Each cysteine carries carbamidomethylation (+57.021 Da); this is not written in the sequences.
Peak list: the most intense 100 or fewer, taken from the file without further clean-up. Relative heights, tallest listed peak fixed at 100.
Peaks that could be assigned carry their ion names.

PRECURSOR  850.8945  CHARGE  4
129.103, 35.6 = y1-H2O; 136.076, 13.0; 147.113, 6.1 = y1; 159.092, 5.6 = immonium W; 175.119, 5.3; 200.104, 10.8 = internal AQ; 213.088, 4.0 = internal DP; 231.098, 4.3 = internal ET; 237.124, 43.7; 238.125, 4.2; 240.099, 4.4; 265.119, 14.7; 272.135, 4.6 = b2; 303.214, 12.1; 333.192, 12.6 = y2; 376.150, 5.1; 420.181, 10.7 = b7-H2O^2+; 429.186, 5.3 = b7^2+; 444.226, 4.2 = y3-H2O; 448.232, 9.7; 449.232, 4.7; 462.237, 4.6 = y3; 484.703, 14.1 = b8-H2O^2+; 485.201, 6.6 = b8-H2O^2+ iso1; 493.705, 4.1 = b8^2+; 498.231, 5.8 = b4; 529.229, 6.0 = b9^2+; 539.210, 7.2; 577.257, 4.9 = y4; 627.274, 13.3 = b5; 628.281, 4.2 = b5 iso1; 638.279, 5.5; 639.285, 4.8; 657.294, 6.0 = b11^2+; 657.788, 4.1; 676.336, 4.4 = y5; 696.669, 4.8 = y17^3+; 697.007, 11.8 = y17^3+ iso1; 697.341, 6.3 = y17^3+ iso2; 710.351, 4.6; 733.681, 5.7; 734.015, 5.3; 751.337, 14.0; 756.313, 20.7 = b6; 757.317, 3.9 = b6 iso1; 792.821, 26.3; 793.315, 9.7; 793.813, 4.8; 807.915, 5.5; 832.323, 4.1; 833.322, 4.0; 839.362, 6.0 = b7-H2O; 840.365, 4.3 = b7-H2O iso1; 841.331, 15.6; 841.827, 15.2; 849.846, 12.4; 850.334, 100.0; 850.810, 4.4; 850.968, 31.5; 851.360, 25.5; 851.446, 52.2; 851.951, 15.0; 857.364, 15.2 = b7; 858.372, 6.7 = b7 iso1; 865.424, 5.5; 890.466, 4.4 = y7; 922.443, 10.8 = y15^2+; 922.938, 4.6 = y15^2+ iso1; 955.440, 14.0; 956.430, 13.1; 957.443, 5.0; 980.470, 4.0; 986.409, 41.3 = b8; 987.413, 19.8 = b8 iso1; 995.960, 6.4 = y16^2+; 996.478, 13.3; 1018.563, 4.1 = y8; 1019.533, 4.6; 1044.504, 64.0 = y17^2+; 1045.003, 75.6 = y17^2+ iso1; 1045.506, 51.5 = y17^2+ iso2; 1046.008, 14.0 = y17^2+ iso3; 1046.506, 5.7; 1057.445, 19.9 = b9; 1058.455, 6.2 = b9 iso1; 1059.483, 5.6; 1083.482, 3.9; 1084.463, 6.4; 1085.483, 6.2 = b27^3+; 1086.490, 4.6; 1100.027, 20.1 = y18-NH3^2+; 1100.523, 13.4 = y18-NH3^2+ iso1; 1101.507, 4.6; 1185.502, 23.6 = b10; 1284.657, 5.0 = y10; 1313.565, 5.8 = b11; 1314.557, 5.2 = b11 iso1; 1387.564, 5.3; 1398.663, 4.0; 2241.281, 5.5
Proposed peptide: RDPEEETEAQQPFDDSLEHEKLTVDEWK
Confidence: very high
Competing matches: n/a
Modified residues: none | Calculated mass: 3399.5379 Da | Precursor error: +3.2 ppm | Bond coverage: 19 of 27 | From protein: Mitogen-activated protein kinase 13 (MAPK13, O15264) | Protein positions: 312-339

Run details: The origin of the sample is Homo sapiens. Acquired with HCD fragmentation.